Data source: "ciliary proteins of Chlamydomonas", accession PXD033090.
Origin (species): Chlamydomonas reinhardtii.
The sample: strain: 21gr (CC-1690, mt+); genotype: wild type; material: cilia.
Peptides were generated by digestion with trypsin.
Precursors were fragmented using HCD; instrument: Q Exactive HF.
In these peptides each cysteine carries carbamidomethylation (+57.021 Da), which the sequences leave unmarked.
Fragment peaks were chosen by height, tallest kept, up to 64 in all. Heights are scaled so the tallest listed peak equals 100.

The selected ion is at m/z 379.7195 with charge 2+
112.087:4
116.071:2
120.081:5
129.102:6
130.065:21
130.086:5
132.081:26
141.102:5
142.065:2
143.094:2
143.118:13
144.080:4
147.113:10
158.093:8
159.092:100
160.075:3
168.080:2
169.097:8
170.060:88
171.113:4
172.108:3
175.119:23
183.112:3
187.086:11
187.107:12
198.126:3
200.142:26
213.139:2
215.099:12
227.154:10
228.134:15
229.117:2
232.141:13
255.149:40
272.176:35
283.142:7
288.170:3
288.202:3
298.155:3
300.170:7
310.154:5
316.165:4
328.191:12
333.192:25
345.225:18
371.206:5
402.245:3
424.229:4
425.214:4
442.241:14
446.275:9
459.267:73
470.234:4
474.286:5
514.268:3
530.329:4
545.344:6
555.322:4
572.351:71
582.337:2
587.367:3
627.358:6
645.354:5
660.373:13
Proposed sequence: WLGGAVR, 99%
Calculated monoisotopic mass: 757.4235 Da | Precursor error: +1.2 ppm | Intensity explained: 46% | Bond coverage: 5 of 6 | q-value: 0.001 | Protein: Polycystin cation channel PKD1/PKD2 domain-containing protein (CHLRE_12g539650v5, A0A2K3D706) | Protein positions: 1861-1867 | Organism: Chlamydomonas reinhardtii | Precursor neutral mass: 757.424 Da
Peaks accounted for:
ion	m/z
W immonium	159.09
y5	459.27
y6	572.35
a2	272.18
y1	175.12
y3	345.23
int(LGG)	228.13
y5-NH3	442.24
int(LG-CO)	143.12
y1-NH3	158.09
b2	300.17
parent-NH3 2+	371.21
int(LG)	171.11
R-NH3 immonium	112.09
y6-NH3	555.32
y4	402.25